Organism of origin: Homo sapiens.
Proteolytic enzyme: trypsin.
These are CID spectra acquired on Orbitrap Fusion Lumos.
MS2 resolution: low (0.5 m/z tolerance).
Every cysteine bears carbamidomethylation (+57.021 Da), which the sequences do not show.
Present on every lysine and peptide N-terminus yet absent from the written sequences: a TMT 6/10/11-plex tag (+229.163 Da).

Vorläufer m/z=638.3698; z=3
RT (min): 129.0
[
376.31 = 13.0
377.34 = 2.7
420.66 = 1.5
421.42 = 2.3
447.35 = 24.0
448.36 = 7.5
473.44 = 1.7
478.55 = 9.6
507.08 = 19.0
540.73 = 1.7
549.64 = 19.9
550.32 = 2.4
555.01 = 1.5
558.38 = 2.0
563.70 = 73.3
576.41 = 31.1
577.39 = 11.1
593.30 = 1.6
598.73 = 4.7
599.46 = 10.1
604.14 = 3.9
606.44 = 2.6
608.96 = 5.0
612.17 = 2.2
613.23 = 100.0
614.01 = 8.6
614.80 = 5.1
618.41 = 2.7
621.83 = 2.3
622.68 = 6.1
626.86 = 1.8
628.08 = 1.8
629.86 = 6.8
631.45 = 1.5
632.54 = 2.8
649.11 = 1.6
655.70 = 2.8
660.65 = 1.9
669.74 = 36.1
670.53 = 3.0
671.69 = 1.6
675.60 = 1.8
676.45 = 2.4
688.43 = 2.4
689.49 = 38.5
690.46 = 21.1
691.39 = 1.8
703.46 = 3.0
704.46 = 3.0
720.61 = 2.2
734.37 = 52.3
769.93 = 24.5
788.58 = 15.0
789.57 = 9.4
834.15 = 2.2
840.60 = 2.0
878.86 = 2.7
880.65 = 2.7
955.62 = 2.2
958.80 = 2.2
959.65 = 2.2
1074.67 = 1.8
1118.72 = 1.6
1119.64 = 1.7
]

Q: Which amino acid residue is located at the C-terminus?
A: Lysine, symbol K.

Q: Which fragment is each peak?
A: y_1 +K = 376.31; y_2 +A = 447.35; y_3 +E = 576.41; y_4 +L = 689.49; y_5 +V = 788.58; b_4 = 703.46; b_6 +HD = 955.62; b_6++ = 478.55; b_7++ +G = 507.08; b_8++ +L = 563.70; b_9++ +V = 613.23; b_10++ +L = 669.74; b_11++ +E = 734.37; y_3-H2O = 558.38; y_1 isotope = 377.34; y_2 isotope = 448.36; y_3 isotope = 577.39; y_4 isotope = 690.46; y_5 isotope = 789.57

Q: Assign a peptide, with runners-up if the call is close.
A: LCSLHDGLVLEAK
Confidence: 0.99
Not ruled out: nothing close